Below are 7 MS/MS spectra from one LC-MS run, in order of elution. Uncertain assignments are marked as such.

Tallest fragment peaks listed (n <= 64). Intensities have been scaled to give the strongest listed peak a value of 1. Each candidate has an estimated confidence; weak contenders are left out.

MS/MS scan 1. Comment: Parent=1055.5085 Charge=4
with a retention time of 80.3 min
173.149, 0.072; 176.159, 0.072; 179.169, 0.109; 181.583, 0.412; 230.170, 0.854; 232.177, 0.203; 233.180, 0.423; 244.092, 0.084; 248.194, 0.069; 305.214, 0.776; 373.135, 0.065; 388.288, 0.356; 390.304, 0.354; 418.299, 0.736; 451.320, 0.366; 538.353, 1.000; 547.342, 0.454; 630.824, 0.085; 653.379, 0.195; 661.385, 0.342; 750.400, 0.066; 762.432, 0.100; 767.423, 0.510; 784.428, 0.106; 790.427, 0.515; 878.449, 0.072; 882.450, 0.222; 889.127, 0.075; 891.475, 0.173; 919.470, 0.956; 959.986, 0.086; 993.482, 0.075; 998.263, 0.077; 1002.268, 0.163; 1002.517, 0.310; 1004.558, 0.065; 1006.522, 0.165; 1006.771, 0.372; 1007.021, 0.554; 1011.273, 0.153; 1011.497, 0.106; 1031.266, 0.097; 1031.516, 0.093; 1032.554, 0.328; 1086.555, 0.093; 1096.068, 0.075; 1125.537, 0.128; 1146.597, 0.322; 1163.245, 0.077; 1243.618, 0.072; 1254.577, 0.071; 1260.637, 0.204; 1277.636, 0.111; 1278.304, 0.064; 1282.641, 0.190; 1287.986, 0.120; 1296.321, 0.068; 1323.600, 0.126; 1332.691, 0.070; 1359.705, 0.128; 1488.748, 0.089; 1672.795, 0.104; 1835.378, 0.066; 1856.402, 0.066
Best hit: [+304.2071]-IENEELNNVES[+79.9663]DK[+304.2071]YK[+304.2071]S[+79.9663]ENEDNDSK[+304.2071] (good)
Matched peaks: 244.09 [int. EN] | 305.21 [intact tag] | 373.14 [int. ENE] | 390.30 [a1] | 418.30 [b1] | 451.32 [y1] | 538.35 [y2] | 547.34 [b2] | 653.38 [y3] | 661.39 [b3] | 750.40 [y4-NH3] | 762.43 [a4] | 767.42 [y4] | 790.43 [b4] | 878.45 [y10-H3PO4++] | 882.45 [y5] | 891.48 [a5] | 919.47 [b5] | 959.99 [y11-H3PO4++] | 993.48 [y6-H2O] | 1004.56 [a6] | 1011.50 [y6] | 1032.55 [b6] | 1125.54 [y7] | 1146.60 [b7] | 1243.62 [b8-NH3] | 1254.58 [y8] | 1260.64 [b8] | 1282.64 [y13++] | 1323.60 [y9-H3PO4] | 1359.71 [b9] | 1488.75 [b10] | 1672.80 [b12-H3PO4]

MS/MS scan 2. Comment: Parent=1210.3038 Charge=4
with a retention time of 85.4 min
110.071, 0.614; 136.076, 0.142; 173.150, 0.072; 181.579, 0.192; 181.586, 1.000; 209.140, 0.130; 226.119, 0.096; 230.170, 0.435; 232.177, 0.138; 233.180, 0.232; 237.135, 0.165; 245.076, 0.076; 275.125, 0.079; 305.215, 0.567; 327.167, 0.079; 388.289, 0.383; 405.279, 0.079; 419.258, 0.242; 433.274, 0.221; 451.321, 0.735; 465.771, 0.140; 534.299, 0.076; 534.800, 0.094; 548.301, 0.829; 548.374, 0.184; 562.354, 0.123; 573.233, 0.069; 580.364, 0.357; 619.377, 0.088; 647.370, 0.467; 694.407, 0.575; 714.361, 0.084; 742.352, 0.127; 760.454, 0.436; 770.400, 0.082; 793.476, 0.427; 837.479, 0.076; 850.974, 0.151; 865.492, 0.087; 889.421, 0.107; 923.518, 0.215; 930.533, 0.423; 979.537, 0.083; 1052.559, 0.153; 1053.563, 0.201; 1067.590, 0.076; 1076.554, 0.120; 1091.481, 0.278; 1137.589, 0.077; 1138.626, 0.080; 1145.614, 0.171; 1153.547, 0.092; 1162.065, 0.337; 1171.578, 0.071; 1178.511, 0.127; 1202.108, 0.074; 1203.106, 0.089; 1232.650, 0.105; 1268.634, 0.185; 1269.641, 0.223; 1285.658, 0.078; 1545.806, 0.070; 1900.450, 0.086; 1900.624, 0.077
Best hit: [+304.2071]-QDVLYETDK[+304.2071]PQTMDEAS[+79.9663]YEET[+79.9663]VDEDAHHVNEK[+304.2071] (speculative); else [+304.2071]-QDVLYETDK[+304.2071]PQT[+79.9663]MDEAS[+79.9663]YEETVDEDAHHVNEK[+304.2071] (speculative); else [+304.2071]-QDVLYETDK[+304.2071]PQTMDEAS[+79.9663]Y[+79.9663]EETVDEDAHHVNEK[+304.2071] (speculative); else [+304.2071]-QDVLYETDK[+304.2071]PQT[+79.9663]MDEASYEET[+79.9663]VDEDAHHVNEK[+304.2071] (speculative)
These differ only in where the modification sits.
Matched peaks under the best match: 110.07 [immonium H] | 136.08 [immonium Y] | 209.14 [int. HV-CO] | 226.12 [int. PQ] | 237.14 [int. HV] | 245.08 [int. DE] | 275.13 [int. HH] | 305.22 [intact tag] | 327.17 [int. PQT] | 405.28 [a1] | 433.27 [b1] | 451.32 [y1] | 465.77 [y5++] | 534.30 [y6++] | 534.80 [y6++ isotope] | 548.30 [b2] | 562.35 [y2-H2O] | 573.23 [int. PQTMD] | 580.36 [y2] | 619.38 [a3] | 647.37 [b3] | 694.41 [y3] | 760.45 [b4] | 793.48 [y4] | 850.97 [b9++] | 923.52 [b5] | 930.53 [y5] | 1052.56 [b6] | 1053.56 [b6 isotope] | 1067.59 [y6] | 1138.63 [y7] | 1268.63 [b8] | 1269.64 [b8 isotope]

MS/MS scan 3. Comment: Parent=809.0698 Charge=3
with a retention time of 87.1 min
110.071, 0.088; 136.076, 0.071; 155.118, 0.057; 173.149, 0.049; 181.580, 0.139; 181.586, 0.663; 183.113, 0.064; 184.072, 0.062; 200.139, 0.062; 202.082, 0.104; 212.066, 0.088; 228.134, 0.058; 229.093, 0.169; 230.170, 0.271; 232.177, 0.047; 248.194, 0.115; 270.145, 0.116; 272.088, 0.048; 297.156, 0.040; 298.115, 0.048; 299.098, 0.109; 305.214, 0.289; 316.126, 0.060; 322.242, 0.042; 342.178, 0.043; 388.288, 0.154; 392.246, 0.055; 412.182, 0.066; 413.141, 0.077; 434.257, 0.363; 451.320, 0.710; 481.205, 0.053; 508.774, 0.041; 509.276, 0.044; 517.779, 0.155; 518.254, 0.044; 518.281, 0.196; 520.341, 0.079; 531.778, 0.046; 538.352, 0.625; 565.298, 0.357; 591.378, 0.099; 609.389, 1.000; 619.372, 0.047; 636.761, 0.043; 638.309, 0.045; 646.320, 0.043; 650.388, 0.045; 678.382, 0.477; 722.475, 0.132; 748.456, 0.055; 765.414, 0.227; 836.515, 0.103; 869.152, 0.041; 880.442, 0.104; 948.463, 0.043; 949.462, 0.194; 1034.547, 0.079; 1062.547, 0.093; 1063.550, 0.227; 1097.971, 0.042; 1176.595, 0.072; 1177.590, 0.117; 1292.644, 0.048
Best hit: [+304.2071]-EMLSDS[+79.9663]LNNSNNIASK[+304.2071] (good)
Matched peaks: 184.07 [int. NS-H2O] | 200.14 [int. LN-CO] | 202.08 [int. NS] | 228.13 [int. LN] | 229.09 [int. NN] | 298.12 [int. NNS-H2O] | 305.21 [intact tag] | 316.13 [int. NNS] | 342.18 [int. LNN] | 434.26 [b1] | 451.32 [y1] | 520.34 [y2-H2O] | 538.35 [y2] | 565.30 [b2] | 591.38 [y3-H2O] | 609.39 [y3] | 650.39 [a3] | 678.38 [b3] | 722.48 [y4] | 765.41 [b4] | 836.52 [y5] | 880.44 [b5] | 949.46 [b6-H3PO4] | 1062.55 [b7-H3PO4] | 1176.60 [b8-H3PO4]

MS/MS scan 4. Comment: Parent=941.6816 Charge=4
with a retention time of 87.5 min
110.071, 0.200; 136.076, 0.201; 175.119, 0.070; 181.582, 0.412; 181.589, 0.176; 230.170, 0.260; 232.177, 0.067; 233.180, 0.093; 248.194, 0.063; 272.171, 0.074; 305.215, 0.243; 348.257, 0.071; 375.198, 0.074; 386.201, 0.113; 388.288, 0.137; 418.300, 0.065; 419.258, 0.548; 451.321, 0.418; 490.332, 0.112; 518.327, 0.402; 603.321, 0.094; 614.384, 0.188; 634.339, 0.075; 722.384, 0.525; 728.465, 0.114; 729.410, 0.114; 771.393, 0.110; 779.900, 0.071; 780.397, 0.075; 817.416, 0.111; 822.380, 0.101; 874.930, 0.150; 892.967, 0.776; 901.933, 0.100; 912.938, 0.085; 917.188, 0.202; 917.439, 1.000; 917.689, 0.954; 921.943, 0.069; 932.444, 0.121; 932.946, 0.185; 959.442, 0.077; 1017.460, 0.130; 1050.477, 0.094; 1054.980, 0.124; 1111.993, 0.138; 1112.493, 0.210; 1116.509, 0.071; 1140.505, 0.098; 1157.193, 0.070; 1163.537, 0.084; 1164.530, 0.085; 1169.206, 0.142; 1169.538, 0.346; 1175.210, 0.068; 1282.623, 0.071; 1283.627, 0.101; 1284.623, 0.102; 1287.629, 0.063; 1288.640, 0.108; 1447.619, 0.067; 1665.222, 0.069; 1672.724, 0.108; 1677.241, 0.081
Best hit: [+304.2071]-NVPLYNERNNDDDEDDGISS[+79.9663]TMRDYK[+304.2071] (tentative); else [+304.2071]-NVPLYNERNNDDDEDDGIS[+79.9663]STMRDYK[+304.2071] (speculative); else [+304.2071]-NVPLYNERNNDDDEDDGISST[+79.9663]MRDYK[+304.2071] (speculative)
These differ only in where the modification sits.
Matched peaks under the best match: 136.08 [immonium Y] | 305.22 [intact tag] | 419.26 [b1] | 451.32 [y1] | 490.33 [a2] | 518.33 [b2] | 614.38 [y2] | 722.38 [y10-H3PO4++] | 728.47 [b4] | 729.41 [y3] | 779.90 [y11-H3PO4++] | 780.40 [y11-H3PO4++ isotope] | 817.42 [b11++] | 874.93 [b12++] | 901.93 [y13-H3PO4++] | 917.19 [prec-H3PO4++++] | 932.44 [b13++] | 932.95 [b13++ isotope] | 959.44 [y14-H3PO4++] | 1111.99 [b16++] | 1112.49 [b16++ isotope] | 1140.51 [b17++]

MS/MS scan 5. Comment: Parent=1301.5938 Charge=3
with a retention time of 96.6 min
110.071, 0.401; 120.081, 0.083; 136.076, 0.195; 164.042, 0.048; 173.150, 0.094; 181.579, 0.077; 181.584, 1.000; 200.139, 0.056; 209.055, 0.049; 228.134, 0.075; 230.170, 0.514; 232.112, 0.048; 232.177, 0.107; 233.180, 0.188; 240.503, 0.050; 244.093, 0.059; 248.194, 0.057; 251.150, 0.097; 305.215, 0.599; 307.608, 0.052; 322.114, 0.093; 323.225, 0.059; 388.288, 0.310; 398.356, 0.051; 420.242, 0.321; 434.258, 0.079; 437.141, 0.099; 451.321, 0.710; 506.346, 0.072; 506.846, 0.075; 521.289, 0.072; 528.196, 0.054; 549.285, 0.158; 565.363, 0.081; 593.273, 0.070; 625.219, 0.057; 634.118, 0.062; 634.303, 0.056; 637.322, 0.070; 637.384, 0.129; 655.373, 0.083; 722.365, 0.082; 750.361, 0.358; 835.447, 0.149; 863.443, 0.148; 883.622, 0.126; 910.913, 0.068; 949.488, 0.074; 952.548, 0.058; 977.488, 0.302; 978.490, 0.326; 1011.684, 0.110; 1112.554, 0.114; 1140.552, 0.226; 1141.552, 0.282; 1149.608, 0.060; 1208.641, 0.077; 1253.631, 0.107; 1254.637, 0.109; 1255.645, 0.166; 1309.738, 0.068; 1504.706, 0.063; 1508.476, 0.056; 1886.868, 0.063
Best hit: [+304.2071]-DESNLNYLHSDDEVFMDNS[+79.9663]S[+79.9663]DQK[+304.2071]K[+304.2071] (tentative); else [+304.2071]-DESNLNYLHS[+79.9663]DDEVFMDNSS[+79.9663]DQK[+304.2071]K[+304.2071] (speculative); else [+304.2071]-DESNLNYLHS[+79.9663]DDEVFMDNS[+79.9663]SDQK[+304.2071]K[+304.2071] (speculative)
These differ only in where the modification sits.
Matched peaks under the best match: 110.07 [immonium H] | 120.08 [immonium F] | 136.08 [immonium Y] | 305.22 [intact tag] | 420.24 [b1] | 451.32 [y1] | 506.35 [y3++] | 506.85 [y3++ isotope] | 521.29 [a2] | 549.29 [b2] | 722.37 [a4] | 750.36 [b4] | 835.45 [a5] | 863.44 [b5] | 883.62 [y2] | 910.91 [y9++] | 949.49 [a6] | 977.49 [b6] | 978.49 [b6 isotope] | 1011.68 [y3] | 1112.55 [a7] | 1140.55 [b7] | 1141.55 [b7 isotope] | 1253.63 [b8] | 1254.64 [b8 isotope] | 1255.65 [b8 2nd isotope]

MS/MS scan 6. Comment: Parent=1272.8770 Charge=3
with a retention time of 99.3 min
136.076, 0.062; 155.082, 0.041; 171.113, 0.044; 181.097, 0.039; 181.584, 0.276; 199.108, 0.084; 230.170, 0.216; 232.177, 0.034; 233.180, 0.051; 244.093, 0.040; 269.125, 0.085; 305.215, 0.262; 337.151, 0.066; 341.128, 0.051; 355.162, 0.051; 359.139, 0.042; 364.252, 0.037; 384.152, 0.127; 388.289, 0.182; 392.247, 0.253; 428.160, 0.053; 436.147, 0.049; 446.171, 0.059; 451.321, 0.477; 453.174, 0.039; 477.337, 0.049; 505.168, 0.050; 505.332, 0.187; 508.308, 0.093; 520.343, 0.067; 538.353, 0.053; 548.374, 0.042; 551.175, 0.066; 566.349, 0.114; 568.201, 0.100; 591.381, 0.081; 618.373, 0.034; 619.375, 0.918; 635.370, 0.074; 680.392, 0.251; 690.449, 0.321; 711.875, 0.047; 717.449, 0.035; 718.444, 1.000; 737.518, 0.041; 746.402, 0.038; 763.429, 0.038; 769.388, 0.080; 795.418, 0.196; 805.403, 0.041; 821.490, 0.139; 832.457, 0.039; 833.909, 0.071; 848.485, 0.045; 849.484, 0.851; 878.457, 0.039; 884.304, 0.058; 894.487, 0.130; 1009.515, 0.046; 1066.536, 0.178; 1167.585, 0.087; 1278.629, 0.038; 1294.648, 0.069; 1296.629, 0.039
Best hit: [+304.2071]-SLNVMPTC[+57.0215]SMPGNDS[+79.9663]DSNDNETGDVDNDK[+304.2071] (tentative); else [+304.2071]-SLNVMPTC[+57.0215]SMPGNDSDS[+79.9663]NDNETGDVDNDK[+304.2071] (tentative)
These differ only in where the modification sits.
Matched peaks under the best match: 155.08 [int. PG] | 171.11 [int. PT-CO] | 181.10 [int. PT-H2O] | 199.11 [int. PT] | 244.09 [int. NE] | 269.13 [int. PGN] | 305.22 [intact tag] | 341.13 [int. PTC[+57.0215]-H2O] | 359.14 [int. PTC[+57.0215]] | 364.25 [a1] | 384.15 [int. PGND] | 392.25 [b1] | 446.17 [int. PTC[+57.0215]S] | 451.32 [y1] | 477.34 [a2] | 505.33 [b2] | 566.35 [y2] | 591.38 [a3] | 619.38 [b3] | 680.39 [y3] | 690.45 [a4] | 718.44 [b4] | 795.42 [y4] | 821.49 [a5] | 832.46 [b5-NH3] | 849.48 [b5] | 894.49 [y5] | 1009.52 [y6] | 1066.54 [y7] | 1167.59 [y8] | 1294.65 [b9] | 1296.63 [y9]

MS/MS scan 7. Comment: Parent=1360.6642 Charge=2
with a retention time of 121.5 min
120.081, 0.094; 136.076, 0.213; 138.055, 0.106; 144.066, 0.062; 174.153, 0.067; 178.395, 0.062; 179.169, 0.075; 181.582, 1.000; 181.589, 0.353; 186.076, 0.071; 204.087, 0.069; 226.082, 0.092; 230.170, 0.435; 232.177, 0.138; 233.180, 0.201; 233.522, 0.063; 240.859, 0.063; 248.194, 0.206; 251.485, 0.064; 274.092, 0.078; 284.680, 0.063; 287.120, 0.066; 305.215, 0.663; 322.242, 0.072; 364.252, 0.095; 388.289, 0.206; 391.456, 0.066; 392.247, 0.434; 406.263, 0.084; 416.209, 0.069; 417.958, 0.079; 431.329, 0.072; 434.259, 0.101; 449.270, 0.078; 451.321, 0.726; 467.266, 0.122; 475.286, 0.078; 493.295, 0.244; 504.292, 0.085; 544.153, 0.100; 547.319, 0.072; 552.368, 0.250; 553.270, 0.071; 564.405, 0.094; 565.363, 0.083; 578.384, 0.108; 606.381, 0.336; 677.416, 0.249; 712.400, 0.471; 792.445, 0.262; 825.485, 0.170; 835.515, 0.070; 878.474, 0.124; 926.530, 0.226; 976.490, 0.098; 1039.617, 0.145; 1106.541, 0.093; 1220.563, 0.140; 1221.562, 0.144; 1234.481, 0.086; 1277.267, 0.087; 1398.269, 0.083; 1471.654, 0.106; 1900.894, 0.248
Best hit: [+304.2071]-STLADS[+79.9663]DEDYSIITLC[+57.0215]TK[+304.2071] (firm)
Matched peaks: 136.08 [immonium Y] | 305.22 [intact tag] | 364.25 [a1] | 392.25 [b1] | 451.32 [y1] | 475.29 [b2-H2O] | 493.30 [b2] | 552.37 [y2] | 578.38 [a3] | 606.38 [b3] | 677.42 [b4] | 712.40 [y3] | 792.45 [b5] | 825.49 [y4] | 926.53 [y5] | 976.49 [b7-H3PO4] | 1039.62 [y6] | 1220.56 [b9-H3PO4] | 1221.56 [b9-H3PO4 isotope]

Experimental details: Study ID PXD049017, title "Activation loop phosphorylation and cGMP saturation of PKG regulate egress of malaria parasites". The sample was sourced from Plasmodium falciparum 3D7. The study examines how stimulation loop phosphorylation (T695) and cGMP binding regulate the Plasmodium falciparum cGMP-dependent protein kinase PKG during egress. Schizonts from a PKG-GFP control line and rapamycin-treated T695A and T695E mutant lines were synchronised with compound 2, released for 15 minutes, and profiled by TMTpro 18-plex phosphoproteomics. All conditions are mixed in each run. Conditions of this sample: strain: 3D7; material: schizonts; treatment: compound 2 for 2 h then washout for 15 min; extract: phosphopeptides (SMOAC TiO2 and Fe-NTA), high pH reversed-phase fraction; tmt mix: PKG-GFP control, pkg T695A and pkg T695E lines (rapamycin treated), 3 biological x 2 technical replicates; fraction: 4. Enzyme: trypsin. Spectra were acquired by HCD fragmentation; the instrument was Orbitrap Eclipse.